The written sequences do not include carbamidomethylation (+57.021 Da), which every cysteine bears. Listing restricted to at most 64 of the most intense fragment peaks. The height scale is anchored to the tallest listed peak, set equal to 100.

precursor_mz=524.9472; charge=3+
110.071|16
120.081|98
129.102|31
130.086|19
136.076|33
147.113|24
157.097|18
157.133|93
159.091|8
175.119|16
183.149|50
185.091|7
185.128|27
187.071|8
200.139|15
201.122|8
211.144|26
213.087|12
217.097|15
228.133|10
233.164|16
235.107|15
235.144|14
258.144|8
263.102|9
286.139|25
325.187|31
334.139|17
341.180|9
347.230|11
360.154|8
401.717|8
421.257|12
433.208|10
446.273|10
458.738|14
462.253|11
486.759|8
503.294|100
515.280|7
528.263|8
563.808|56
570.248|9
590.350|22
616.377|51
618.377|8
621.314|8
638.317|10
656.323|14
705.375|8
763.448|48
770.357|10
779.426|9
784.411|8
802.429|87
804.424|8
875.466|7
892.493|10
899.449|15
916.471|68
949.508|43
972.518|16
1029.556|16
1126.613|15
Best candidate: ALFDPINPDKDTVK, high
Mods: none | Formula: C71H113N17O23 | Theoretical neutral mass: 1571.8195 Da | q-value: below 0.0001 | From protein: Transmembrane protein 143 (MEDL_32206, A0A8S3SL11)
Identified fragments:
110.071|16 "?"
120.081|98 "imm F"
129.102|31 "y(1)-H2O+"
130.086|19 "y(1)-NH3+"
136.076|33 "?"
147.113|24 "y(1)+"
157.097|18 "?"
157.133|93 "a(2)+"
159.091|8 "?"
175.119|16 "?"
183.149|50 "internal-PI-CO"
185.091|7 "internal-DP-CO"
185.128|27 "b(2)+"
187.071|8 "?"
200.139|15 "internal-IN-CO"
201.122|8 "internal-TV"
211.144|26 "internal-PI"
213.087|12 "internal-DP"
217.097|15 "?"
228.133|10 "internal-IN"
233.164|16 "?"
235.107|15 "internal-FD-CO"
235.144|14 "?"
258.144|8 "?"
263.102|9 "internal-FD"
286.139|25 "?"
325.187|31 "internal-PIN"
334.139|17 "?"
341.180|9 "internal-PDK"
347.230|11 "y(3)+"
360.154|8 "internal-FDP"
401.717|8 "y(7)++"
421.257|12 "?"
433.208|10 "?"
446.273|10 "?"
458.738|14 "y(8)++"
462.253|11 "y(4)+"
486.759|8 "?"
503.294|100 "?"
515.280|7 "y(9)++"
528.263|8 "?"
563.808|56 "y(10)++"
570.248|9 "?"
590.350|22 "y(5)+"
616.377|51 "?"
618.377|8 "?"
621.314|8 "?"
638.317|10 "?"
656.323|14 "internal-PDKDTV"
705.375|8 "y(6)+"
763.448|48 "?"
770.357|10 "?"
779.426|9 "?"
784.411|8 "y(7)-H2O+"
802.429|87 "y(7)+"
804.424|8 "?"
875.466|7 "?"
892.493|10 "?"
899.449|15 "y(8)-NH3+"
916.471|68 "y(8)+"
949.508|43 "?"
972.518|16 "?"
1029.556|16 "y(9)+"
1126.613|15 "y(10)+"

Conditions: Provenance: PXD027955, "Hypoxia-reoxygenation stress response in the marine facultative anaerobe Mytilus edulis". Sample origin: Mytilus edulis. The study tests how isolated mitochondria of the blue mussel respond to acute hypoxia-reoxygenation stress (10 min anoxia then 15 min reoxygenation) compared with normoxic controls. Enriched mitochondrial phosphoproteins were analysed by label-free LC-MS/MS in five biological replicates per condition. Cleaved with trypsin. These spectra were measured on Q Exactive.